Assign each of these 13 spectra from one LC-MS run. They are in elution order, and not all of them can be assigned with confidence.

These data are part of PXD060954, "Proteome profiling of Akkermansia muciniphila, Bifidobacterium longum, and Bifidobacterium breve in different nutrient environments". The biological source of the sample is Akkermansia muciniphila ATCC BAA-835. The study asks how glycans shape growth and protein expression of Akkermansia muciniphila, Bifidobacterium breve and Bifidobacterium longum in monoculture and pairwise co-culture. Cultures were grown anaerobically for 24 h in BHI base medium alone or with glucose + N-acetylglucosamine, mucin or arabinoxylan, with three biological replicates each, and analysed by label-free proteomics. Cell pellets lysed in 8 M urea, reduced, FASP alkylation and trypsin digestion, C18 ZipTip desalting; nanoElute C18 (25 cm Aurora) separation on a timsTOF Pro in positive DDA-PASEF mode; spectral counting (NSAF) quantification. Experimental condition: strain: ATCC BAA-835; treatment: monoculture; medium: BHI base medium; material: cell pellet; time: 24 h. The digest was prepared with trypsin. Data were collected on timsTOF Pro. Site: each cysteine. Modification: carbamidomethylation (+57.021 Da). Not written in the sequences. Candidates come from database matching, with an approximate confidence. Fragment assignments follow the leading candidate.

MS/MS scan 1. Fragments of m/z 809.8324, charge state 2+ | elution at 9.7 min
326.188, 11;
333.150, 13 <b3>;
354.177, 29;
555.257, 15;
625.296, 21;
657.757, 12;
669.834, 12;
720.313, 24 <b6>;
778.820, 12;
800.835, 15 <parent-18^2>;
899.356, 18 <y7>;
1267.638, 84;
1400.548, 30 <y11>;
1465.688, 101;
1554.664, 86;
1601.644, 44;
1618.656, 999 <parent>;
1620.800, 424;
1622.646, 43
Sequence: AFNSYHSETEM[Oxidation]MR 0.50 or AFNSYHSETEMM[Oxidation]R 0.40
Positional isomers that this scan does not fully resolve.

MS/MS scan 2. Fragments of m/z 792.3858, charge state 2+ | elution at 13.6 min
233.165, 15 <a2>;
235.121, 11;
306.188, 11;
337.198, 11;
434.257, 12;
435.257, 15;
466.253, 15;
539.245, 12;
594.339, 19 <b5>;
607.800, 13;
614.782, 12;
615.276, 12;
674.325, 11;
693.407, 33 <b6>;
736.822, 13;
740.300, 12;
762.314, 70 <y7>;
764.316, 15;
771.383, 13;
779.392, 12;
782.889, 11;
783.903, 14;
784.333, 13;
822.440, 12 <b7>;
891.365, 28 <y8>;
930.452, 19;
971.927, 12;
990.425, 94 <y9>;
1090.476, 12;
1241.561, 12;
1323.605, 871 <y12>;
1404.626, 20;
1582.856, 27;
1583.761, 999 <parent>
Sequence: FIPHVVEPSAGCDR 0.90

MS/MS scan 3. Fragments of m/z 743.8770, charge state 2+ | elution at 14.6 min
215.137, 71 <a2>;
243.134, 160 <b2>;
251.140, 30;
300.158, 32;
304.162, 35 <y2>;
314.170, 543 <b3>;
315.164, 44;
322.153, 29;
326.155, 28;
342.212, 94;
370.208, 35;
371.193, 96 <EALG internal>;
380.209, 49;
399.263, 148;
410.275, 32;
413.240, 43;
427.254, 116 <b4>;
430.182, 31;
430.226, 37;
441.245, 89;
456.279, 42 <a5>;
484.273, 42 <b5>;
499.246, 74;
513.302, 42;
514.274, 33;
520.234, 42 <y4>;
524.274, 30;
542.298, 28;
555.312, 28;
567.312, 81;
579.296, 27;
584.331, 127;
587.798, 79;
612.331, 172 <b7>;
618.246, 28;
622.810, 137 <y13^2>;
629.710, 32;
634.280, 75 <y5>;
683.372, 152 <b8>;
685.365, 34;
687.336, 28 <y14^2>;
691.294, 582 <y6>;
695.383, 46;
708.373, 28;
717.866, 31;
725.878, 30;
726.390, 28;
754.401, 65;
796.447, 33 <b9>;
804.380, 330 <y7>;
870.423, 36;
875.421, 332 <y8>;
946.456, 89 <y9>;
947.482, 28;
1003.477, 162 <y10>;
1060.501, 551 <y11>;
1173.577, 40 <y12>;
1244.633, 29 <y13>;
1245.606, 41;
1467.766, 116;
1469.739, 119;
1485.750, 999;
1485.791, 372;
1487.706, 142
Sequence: LEALGGAALGNSEER 0.99

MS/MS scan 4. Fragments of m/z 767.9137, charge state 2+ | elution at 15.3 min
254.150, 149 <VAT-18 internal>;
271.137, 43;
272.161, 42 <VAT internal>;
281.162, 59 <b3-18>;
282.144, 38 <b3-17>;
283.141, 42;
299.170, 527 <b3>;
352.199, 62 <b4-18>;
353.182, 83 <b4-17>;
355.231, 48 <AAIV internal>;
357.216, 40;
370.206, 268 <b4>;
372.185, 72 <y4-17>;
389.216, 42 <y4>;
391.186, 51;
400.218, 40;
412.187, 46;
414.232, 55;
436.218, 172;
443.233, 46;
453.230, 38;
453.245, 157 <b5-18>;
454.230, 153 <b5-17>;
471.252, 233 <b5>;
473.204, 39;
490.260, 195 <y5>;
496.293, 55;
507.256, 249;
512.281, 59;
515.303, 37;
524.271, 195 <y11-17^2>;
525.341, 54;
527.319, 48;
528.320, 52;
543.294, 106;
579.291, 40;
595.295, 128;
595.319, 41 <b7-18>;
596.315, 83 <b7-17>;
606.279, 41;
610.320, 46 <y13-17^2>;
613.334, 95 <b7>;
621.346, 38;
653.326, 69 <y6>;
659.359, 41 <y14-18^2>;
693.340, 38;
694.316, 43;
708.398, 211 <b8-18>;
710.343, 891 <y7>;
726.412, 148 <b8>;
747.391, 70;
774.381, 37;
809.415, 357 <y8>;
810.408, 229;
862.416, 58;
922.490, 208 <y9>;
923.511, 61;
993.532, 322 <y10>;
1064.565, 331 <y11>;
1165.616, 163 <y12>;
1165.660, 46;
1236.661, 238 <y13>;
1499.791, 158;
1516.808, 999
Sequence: QAVATAAIVGYTNAGK 0.99

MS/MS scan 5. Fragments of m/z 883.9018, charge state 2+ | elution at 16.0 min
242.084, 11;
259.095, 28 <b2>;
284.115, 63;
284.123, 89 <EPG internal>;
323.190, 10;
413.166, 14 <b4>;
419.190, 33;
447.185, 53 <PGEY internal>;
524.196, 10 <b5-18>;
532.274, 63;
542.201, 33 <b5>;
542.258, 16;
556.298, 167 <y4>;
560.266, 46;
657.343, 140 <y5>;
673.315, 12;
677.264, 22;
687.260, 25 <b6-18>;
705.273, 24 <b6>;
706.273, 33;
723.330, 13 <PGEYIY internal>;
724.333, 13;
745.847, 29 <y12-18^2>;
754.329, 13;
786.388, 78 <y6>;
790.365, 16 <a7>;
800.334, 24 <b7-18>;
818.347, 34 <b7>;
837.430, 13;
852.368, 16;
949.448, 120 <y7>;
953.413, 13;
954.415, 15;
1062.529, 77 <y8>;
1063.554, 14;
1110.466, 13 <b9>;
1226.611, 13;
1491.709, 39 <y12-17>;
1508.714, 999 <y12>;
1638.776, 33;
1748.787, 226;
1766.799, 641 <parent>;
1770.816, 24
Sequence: EEPGEYIYETPHFR 0.99

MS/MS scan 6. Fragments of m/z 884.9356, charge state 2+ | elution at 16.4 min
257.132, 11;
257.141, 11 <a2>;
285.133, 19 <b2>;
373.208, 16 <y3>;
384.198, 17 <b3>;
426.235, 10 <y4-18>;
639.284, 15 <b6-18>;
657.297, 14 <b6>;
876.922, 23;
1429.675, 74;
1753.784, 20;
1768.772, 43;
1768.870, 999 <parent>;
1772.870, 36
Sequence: HFVEGSPTLEDLAPEK 0.90

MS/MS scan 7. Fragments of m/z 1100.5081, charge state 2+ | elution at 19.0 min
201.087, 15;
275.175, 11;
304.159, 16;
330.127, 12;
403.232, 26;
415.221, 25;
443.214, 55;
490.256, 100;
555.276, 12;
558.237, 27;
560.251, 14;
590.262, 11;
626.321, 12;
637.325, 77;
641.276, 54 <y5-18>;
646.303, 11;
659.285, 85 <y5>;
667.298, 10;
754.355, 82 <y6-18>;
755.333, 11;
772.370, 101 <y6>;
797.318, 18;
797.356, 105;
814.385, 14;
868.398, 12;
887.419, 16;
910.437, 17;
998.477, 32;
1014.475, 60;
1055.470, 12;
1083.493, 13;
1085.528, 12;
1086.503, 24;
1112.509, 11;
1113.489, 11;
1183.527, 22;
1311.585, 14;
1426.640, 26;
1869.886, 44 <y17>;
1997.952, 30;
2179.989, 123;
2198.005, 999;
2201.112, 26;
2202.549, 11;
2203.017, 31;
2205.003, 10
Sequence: CGIGDVTEPLPM[Oxidation]AAIEAM[Oxidation]HR 0.60
Likely interfering peptide: AEEIDTINQADSLCFSVER, 2+, precursor 1099.00. Ions: 201.09 = b2, 304.16 = y2, 330.13 = b3, 403.23 = y3, 443.21 = b4, 558.24 = b5, 797.36 = y6, 1014.48 = b9, 1112.51 = y9

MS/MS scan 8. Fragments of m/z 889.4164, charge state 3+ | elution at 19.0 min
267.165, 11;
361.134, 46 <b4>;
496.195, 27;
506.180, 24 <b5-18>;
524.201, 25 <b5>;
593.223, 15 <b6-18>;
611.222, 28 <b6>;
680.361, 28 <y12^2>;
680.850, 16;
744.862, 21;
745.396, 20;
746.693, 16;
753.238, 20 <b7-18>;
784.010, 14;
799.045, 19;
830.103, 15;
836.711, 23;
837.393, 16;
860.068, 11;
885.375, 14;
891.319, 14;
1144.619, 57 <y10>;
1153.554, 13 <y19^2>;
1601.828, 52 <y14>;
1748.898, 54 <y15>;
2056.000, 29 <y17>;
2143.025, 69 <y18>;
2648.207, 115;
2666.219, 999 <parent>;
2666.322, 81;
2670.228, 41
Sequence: ASDSYSCFFLESQPVYRPGQTAR 0.90

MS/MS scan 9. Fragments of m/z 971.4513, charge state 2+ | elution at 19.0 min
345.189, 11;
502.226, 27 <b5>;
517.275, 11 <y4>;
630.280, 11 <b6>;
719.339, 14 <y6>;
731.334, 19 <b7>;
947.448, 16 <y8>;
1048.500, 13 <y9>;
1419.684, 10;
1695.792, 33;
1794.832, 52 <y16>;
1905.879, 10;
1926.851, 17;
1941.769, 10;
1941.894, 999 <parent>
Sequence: FPGAEQTYTVEAMVQDR 0.90

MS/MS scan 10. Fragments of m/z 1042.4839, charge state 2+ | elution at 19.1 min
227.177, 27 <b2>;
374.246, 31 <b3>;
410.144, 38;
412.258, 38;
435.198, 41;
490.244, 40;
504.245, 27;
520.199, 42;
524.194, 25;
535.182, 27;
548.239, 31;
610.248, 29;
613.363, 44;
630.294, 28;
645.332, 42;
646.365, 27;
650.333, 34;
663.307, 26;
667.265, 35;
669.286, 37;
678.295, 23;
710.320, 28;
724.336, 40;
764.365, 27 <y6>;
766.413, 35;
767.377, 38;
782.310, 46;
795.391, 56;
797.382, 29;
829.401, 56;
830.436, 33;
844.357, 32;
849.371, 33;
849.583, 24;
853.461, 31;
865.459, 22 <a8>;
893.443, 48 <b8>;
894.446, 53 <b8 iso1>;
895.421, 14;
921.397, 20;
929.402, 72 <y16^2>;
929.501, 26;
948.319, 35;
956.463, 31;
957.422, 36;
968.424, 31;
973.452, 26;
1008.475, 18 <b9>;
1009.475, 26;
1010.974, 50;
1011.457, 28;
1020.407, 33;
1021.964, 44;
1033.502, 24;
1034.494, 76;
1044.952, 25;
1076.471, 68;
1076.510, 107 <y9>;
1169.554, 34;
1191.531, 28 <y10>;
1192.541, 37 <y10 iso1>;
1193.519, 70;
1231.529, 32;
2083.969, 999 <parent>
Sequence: IIFSDM[Oxidation]AVDPNTDTIEMR 0.90

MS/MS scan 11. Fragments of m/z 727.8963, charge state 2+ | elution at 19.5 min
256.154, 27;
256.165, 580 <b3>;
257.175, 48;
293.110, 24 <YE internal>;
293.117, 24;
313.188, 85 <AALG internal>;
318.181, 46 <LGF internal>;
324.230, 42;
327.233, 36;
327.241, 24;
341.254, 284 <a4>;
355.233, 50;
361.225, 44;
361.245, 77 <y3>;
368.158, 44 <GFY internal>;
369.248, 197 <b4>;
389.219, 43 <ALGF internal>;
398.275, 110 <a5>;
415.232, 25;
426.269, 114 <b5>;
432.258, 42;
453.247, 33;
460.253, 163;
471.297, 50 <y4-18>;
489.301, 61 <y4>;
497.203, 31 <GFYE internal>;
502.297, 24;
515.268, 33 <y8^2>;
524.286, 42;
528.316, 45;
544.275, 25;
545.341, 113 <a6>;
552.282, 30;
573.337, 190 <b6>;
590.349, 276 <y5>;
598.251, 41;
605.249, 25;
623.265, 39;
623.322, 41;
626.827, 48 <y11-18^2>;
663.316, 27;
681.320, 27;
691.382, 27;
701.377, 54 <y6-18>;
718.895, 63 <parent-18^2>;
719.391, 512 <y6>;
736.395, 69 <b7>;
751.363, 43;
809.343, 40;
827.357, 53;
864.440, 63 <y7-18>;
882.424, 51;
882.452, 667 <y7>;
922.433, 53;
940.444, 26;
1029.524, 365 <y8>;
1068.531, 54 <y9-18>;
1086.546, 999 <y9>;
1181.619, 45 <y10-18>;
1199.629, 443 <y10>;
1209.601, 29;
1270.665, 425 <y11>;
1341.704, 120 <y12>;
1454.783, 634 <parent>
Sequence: LAALGFYETQTIK 0.99

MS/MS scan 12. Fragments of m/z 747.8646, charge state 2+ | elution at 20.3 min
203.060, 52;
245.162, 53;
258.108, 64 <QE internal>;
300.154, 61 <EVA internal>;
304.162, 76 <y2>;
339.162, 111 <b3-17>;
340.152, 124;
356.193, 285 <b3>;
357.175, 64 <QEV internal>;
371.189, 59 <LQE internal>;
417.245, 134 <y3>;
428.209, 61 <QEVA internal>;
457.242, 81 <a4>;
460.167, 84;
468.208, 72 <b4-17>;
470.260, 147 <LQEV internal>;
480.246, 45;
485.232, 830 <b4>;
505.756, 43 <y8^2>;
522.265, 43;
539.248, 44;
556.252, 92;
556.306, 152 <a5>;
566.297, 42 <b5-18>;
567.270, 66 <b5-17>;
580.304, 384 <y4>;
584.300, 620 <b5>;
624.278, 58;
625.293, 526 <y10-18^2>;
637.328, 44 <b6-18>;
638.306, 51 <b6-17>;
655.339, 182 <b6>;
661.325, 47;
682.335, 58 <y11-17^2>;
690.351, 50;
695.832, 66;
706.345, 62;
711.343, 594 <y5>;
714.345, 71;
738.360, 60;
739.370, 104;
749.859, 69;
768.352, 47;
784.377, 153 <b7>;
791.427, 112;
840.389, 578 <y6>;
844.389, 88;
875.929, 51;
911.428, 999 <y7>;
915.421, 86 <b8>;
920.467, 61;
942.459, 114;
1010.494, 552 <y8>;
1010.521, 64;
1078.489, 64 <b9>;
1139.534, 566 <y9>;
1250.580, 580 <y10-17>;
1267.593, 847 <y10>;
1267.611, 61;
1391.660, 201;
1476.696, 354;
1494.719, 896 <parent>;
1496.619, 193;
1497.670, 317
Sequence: NLQEVAEMYIER 0.99

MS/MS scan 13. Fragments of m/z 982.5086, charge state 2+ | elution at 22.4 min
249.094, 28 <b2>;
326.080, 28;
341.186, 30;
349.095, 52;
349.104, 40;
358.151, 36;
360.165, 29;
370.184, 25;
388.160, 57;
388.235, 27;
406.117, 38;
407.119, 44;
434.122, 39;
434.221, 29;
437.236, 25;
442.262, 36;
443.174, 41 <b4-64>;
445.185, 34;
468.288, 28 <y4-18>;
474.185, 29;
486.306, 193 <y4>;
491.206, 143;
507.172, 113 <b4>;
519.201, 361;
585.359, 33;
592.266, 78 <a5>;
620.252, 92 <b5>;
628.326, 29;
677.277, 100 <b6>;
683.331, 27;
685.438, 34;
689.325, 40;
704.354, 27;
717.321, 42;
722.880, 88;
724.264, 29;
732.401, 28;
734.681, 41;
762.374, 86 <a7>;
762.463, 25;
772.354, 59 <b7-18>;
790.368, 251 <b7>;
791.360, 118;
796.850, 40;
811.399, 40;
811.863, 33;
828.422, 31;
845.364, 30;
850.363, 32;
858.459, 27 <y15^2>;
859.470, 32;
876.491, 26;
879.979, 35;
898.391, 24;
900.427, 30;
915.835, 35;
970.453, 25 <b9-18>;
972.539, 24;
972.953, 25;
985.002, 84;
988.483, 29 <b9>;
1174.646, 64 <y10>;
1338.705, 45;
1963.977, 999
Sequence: TM[Oxidation]EEIGLPTEYVVPLTR 0.90